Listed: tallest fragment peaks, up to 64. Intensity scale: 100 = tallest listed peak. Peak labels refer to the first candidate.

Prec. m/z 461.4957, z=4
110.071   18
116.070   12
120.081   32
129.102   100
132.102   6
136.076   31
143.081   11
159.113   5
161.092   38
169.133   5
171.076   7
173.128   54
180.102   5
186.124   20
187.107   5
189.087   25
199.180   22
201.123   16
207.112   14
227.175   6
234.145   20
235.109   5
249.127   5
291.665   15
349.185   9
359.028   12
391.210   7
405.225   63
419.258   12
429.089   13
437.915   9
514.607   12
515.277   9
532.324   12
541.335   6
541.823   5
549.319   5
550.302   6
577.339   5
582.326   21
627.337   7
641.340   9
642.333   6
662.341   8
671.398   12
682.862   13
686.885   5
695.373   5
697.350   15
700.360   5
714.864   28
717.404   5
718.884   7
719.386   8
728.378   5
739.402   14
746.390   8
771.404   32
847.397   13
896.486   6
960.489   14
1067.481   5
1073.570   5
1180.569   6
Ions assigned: 136.076 [immonium Y], 161.092 [a2], 171.076 [b2-18], 189.087 [b2], 234.145 [y2], 291.665 [y5^2+], 349.185 [y6^2+], 419.258 [y4], 514.607 [y13^3+], 515.277 [b9-18^2+], 582.326 [y5], 627.337 [b6-64], 641.340 [y11^2+], 682.862 [y12-64^2+], 697.350 [y6], 714.864 [y12^2+], 739.402 [y13-64^2+], 771.404 [y13^2+]
Best match: TSLLM(+15.99)ERLSVDYGKKS
Conf.: confident
Not ruled out: -
Elemental formula: C79H135N21O27S | Precursor mass error: -1.1 ppm | Cleavages seen: 8 of 15 | Observed mass: 1841.954 Da | Order not fixed by the main ion series: T1-S2, E6-V10, G13-K14, K15-S16

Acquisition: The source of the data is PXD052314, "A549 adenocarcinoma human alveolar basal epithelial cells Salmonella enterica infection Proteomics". Organisms in this study: Escherichia coli and Homo sapiens. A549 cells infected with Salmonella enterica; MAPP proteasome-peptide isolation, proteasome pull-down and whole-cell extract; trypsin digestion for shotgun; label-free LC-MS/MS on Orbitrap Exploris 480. Conditions of this sample: strain: A549; material: cells. Enzyme: none (no digestion step). Mass spectrometer Orbitrap Exploris 480, fragmentation HCD.